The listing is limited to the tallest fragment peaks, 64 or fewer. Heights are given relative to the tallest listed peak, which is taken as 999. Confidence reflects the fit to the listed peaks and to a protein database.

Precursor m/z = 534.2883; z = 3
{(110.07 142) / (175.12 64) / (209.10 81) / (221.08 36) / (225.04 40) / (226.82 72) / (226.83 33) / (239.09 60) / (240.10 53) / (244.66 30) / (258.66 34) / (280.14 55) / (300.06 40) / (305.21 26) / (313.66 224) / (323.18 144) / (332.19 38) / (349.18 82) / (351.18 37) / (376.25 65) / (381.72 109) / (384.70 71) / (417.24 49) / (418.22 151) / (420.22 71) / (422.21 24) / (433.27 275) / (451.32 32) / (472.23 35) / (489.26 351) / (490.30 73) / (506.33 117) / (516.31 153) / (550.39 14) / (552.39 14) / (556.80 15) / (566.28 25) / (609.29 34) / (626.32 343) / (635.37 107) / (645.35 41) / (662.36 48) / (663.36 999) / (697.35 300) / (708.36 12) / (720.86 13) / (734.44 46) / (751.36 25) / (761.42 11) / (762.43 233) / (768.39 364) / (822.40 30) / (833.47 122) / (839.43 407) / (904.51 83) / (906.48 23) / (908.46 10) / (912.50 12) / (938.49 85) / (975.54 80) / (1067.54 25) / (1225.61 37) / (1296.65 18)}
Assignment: [+304.2071]-AGTEVAAAHAGWR
Confidence in the match: 99%
Lower-ranked matches: none in contention
Modifications: a TMTpro tag on the N-terminus; Formula: C64[13C]7H110N20[15N]2O20; Calculated monoisotopic mass: 1599.8442 Da; Matched intensity: 83%; Backbone bonds with an ion: 11 of 12; Observed mass: 1599.843 Da; Order taken from the database: G11-W12
Explained peaks: {"175.12": "y1", "418.22": "y3", "489.26": "y4", "626.32": "y5", "313.66": "y5++", "697.35": "y6", "349.18": "y6++", "768.39": "y7", "384.70": "y7++", "839.43": "y8", "420.22": "y8++", "938.49": "y9", "1067.54": "y10", "1225.61": "y12", "376.25": "b1", "433.27": "b2", "663.36": "b4", "762.43": "b5", "833.47": "b6", "904.51": "b7", "975.54": "b8", "556.80": "b9++", "472.23": "y4-NH3", "609.29": "y5-NH3", "751.36": "y7-NH3", "822.40": "y8-NH3", "516.31": "b3-H2O", "645.35": "b4-H2O", "506.33": "a3", "635.37": "a4", "734.44": "a5", "209.10": "internal AH", "280.14": "internal AAH", "351.18": "internal AAAH", "110.07": "imm. H", "305.21": "cleaved tag"}

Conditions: Enzyme: trypsin. MS instrument: Orbitrap Fusion Lumos.